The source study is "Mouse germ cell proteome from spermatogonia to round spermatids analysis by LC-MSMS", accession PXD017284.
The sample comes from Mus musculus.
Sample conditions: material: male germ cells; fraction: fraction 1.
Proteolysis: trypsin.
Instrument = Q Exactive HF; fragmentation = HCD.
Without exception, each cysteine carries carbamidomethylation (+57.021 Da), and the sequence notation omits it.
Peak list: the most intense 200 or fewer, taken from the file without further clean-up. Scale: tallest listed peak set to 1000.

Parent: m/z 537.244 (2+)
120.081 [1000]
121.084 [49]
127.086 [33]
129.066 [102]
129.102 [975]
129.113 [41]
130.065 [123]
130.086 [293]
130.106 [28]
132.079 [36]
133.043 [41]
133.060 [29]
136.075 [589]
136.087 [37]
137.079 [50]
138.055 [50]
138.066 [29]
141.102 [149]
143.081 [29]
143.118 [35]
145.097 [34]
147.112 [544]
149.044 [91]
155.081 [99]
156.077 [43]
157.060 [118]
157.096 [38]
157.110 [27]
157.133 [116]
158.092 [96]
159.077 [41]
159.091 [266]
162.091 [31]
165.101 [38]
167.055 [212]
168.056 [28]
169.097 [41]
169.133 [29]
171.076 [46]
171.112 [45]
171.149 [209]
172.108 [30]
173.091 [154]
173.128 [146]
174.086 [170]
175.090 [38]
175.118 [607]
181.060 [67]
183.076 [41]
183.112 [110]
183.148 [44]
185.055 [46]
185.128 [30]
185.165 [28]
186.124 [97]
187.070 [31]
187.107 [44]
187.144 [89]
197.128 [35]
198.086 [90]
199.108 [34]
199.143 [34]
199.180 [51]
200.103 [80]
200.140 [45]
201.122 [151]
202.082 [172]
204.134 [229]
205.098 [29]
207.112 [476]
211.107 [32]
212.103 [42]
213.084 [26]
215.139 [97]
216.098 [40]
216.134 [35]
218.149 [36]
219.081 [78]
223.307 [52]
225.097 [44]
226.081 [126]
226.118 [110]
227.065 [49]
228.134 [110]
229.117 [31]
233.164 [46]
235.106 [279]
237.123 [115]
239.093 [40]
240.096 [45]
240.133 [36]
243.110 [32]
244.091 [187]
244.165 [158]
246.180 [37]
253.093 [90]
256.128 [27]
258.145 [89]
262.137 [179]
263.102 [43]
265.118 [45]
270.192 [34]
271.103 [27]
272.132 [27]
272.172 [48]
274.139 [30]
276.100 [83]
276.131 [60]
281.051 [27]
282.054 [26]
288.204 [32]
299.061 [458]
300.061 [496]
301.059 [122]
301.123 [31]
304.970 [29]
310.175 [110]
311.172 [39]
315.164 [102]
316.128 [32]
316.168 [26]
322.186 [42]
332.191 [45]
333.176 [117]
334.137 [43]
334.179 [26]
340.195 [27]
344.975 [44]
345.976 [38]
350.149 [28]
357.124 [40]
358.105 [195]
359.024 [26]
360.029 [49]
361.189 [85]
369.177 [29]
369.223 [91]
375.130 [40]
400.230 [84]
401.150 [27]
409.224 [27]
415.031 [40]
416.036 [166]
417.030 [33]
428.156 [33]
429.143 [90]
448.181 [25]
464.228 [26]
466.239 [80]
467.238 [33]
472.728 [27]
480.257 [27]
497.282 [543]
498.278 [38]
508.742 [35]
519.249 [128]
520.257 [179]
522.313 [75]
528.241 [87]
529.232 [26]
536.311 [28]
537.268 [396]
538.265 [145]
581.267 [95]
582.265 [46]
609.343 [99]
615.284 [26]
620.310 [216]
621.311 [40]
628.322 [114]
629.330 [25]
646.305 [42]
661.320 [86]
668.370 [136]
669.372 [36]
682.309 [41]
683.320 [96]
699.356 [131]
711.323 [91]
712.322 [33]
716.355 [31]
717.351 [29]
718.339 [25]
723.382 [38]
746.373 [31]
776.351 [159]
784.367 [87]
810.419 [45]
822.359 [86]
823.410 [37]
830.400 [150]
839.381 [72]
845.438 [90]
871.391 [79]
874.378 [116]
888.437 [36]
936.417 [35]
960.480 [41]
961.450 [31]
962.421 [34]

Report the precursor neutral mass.
Neutral mass: 1072.473 Da; formula: (m/z − 1.00728) × 2.

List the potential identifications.
QDMAMPPGAR
Confidence: 99%

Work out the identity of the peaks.
y1+	175.118
y4+	400.230
y5+	497.282
y6+	628.322
y7+	699.356
y8+	830.400
b2+	244.091
b3+	375.130
y1-H2O+	157.110
y1-NH3+	158.092
y5-NH3+	480.257
b2-H2O+	226.081
b2-NH3+	227.065
b3-H2O+	357.124
b3-NH3+	358.105
b4-H2O+	428.156
b4-NH3+	429.143
a2+	216.098
precursor-H2O++	528.241
immonium R	129.113
y6+ isotope	629.330

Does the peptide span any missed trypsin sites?
No, none.

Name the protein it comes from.
WD repeat-containing protein 46 (Wdr46, Q9Z0H1), residues 593 to 602.

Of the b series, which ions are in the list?
b2 and b3.